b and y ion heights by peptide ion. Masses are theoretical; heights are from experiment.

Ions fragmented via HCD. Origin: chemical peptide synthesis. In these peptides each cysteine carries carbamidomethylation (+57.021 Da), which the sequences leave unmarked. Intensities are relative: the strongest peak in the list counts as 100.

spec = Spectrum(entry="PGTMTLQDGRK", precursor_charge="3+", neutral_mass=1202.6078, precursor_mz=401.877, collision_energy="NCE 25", mz=[147.113, 155.081, 180.621, 256.129, 302.164, 358.706, 360.235, 387.170, 474.750, 475.262, 488.217, 525.274, 553.785, 601.301, 603.321, 716.405, 817.453], intensity=[41, 8, 19, 8, 12, 10, 24, 19, 7, 89, 47, 33, 100, 9, 91, 11, 11], ion=["y1", "b2", "y3++", "b3", "y5++", "y6++", "y3", "b4", "y8++", "y4", "b5", "y9++", "y10++", "b6", "y5", "y6", "y7"])

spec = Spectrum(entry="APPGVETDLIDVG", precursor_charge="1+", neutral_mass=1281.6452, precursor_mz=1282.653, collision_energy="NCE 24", mz=[169.097, 422.240, 551.282, 652.330, 732.377, 767.357, 861.420, 880.441, 993.525, 1108.552, 1114.563, 1207.620, 1211.615], intensity=[1, 4, 9, 7, 1, 16, 2, 34, 78, 43, 17, 100, 10], ion=["b2", "b5", "b6", "b7", "y7", "b8", "y8", "b9", "b10", "b11", "y11", "b12", "y12"])

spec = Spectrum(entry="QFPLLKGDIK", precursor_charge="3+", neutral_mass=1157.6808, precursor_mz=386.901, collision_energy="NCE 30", mz=[147.113, 260.197, 276.134, 280.674, 337.216, 373.187, 375.224, 393.758, 432.245, 442.284, 486.271, 506.795, 515.818, 560.340, 673.424, 786.508], intensity=[55, 100, 3, 3, 8, 1, 4, 11, 32, 38, 1, 1, 2, 35, 39, 19], ion=["y1", "y2", "b2", "y5++", "y6++", "b3", "y3", "y7++", "y4", "y8++", "b4", "b9++", "y9++", "y5", "y6", "y7"])

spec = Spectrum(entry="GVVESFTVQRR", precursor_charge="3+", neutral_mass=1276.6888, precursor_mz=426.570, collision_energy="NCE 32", mz=[157.097, 175.119, 230.143, 256.166, 279.677, 330.201, 331.220, 385.208, 403.735, 447.251, 459.279, 511.773, 552.296, 558.347, 561.307, 610.841, 659.395, 806.463, 893.495, 947.483, 1022.538], intensity=[15, 15, 1, 2, 1, 3, 1, 1, 7, 63, 2, 71, 4, 1, 100, 1, 2, 1, 2, 1, 1], ion=["b2", "y1", "y3++", "b3", "y4++", "y5++", "y2", "b4", "y6++", "y7++", "y3", "y8++", "b10++", "y4", "y9++", "y10++", "y5", "y6", "y7", "b9", "y8"])

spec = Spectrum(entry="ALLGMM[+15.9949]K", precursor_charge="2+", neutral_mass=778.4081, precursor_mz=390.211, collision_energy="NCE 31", mz=[147.113, 185.128, 294.148, 298.151, 298.213, 425.189, 482.210, 595.294, 708.378], intensity=[34, 77, 53, 4, 1, 23, 100, 100, 5], ion=["y1", "b2", "y2", "y5++", "b3", "y3", "y4", "y5", "y6"])

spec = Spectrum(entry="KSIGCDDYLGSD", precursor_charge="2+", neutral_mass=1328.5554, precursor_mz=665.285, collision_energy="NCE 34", mz=[134.045, 216.134, 221.077, 278.098, 329.218, 386.240, 388.666, 391.182, 470.197, 546.270, 554.246, 555.250, 661.297, 776.324, 939.388, 1052.472, 1109.493], intensity=[62, 6, 100, 34, 10, 5, 4, 9, 2, 8, 1, 2, 9, 36, 53, 20, 12], ion=["y1", "b2", "y2", "y3", "b3", "b4", "b7++", "y4", "b8++", "b5", "y5", "b10++", "b6", "b7", "b8", "b9", "b10"])

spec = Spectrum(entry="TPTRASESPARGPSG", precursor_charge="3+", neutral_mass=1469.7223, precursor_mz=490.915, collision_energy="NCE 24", mz=[199.108, 228.632, 260.124, 264.150, 307.666, 317.146, 321.172, 364.688, 372.188, 415.704, 429.209, 456.257, 464.230, 473.247, 499.749, 527.294, 544.284, 577.799, 586.294, 606.310, 614.326, 636.818, 641.337, 685.345, 698.352, 728.369, 743.368, 830.400, 857.411, 944.443], intensity=[9, 2, 1, 2, 9, 3, 100, 29, 29, 57, 1, 1, 5, 6, 1, 2, 18, 6, 3, 10, 5, 53, 95, 52, 11, 21, 26, 30, 3, 1], ion=["b2", "b4++", "y3", "b5++", "b6++", "y4", "y7++", "y8++", "b7++", "b8++", "y9++", "b4", "b9++", "y5", "b10++", "b5", "y6", "b11++", "y12++", "b12++", "b6", "y13++", "y7", "y14++", "b14++", "y8", "b7", "b8", "y9", "y10"])

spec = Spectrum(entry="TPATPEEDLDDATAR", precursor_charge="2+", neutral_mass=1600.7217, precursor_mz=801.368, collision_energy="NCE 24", mz=[175.119, 199.108, 246.156, 270.145, 347.204, 371.193, 418.241, 468.245, 533.268, 597.288, 616.276, 648.295, 666.799, 702.318, 726.330, 750.844, 761.379, 841.357, 876.406, 954.441, 1005.448, 1069.468, 1134.491, 1184.495, 1231.544, 1332.591, 1403.629], intensity=[1, 9, 1, 16, 1, 59, 5, 1, 5, 2, 32, 2, 13, 2, 2, 19, 4, 2, 5, 1, 4, 2, 3, 2, 100, 10, 7], ion=["y1", "b2", "y2", "b3", "y3", "b4", "y4", "b5", "y5", "b6", "y11++", "y6", "y12++", "y13++", "b7", "y14++", "y7", "b8", "y8", "b9", "y9", "b10", "y10", "b11", "y11", "y12", "y13"])

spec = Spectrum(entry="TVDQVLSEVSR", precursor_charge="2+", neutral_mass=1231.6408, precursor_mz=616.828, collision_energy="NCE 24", mz=[175.119, 201.123, 262.151, 316.150, 361.219, 444.209, 490.262, 516.770, 543.277, 577.294, 656.361, 690.378, 789.446, 917.505, 1032.532], intensity=[11, 64, 12, 14, 7, 27, 15, 9, 32, 58, 6, 100, 45, 18, 98], ion=["y1", "b2", "y2", "b3", "y3", "b4", "y4", "y9++", "b5", "y5", "b6", "y6", "y7", "y8", "y9"])

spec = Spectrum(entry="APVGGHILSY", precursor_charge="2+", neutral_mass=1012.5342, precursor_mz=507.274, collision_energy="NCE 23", mz=[169.097, 182.081, 260.137, 268.166, 269.113, 316.679, 325.187, 373.221, 382.197, 416.737, 423.229, 471.756, 495.281, 519.267, 632.352, 689.362, 745.436, 746.383, 832.468, 845.452, 942.504], intensity=[32, 35, 1, 19, 87, 6, 3, 21, 9, 43, 11, 100, 2, 5, 12, 2, 29, 17, 11, 19, 2], ion=["b2", "y1", "b6++", "b3", "y2", "b7++", "b4", "b8++", "y3", "b9++", "y8++", "y9++", "y4", "b6", "b7", "y6", "b8", "y7", "b9", "y8", "y9"])

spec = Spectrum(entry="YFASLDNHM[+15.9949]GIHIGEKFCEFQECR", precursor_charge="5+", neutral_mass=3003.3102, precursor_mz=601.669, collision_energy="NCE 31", mz=[175.119, 311.139, 335.150, 370.163, 382.176, 464.192, 580.592, 592.251, 637.294, 652.282, 731.992, 739.319, 745.314, 770.007, 801.856, 808.349, 868.362, 875.054, 898.733, 955.438, 1028.392, 1175.461], intensity=[37, 100, 82, 10, 18, 53, 37, 77, 16, 68, 32, 68, 67, 30, 58, 92, 56, 54, 29, 16, 29, 24], ion=["y1", "b2", "y2", "y5++", "b3", "y3", "y13+++", "y4", "y15+++", "y9++", "y17+++", "y5", "y11++", "y18+++", "y12++", "y19+++", "y6", "y21+++", "y22+++", "y15++", "y7", "y8"])

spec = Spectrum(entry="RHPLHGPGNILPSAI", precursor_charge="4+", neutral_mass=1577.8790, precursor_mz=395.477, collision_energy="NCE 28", mz=[132.102, 203.139, 294.167, 321.185, 322.839, 349.696, 387.224, 426.733, 483.754, 500.308, 504.304, 540.297, 596.839, 641.363, 643.367, 698.385, 966.502], intensity=[28, 6, 6, 1, 3, 4, 3, 4, 100, 1, 6, 73, 19, 13, 1, 5, 2], ion=["y1", "y2", "b2", "b5++", "b9+++", "b6++", "y4", "b8++", "b9++", "y5", "b4", "b10++", "b11++", "b5", "y13++", "b6", "b9"])

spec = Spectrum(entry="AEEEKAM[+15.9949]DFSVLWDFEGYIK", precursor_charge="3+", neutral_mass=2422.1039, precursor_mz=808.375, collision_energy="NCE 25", mz=[147.113, 201.087, 260.197, 423.260, 459.172, 460.687, 480.282, 529.253, 534.221, 577.737, 585.795, 609.324, 627.271, 635.329, 683.813, 756.393, 776.853, 805.340, 834.367, 871.420, 920.367, 1047.498, 1057.499, 1067.435, 1112.019, 1154.467, 1170.583, 1253.535, 1269.651, 1356.683, 1366.620], intensity=[16, 11, 14, 4, 3, 3, 10, 16, 10, 16, 11, 7, 7, 4, 7, 21, 5, 5, 4, 64, 8, 3, 100, 6, 6, 16, 38, 28, 8, 7, 12], ion=["y1", "b2", "y2", "y3", "b4", "b8++", "y4", "y8++", "b9++", "b10++", "y9++", "y5", "b11++", "y10++", "b12++", "y6", "b13++", "b7", "b14++", "y7", "b8", "y17++", "y8", "b9", "y18++", "b10", "y9", "b11", "y10", "y11", "b12"])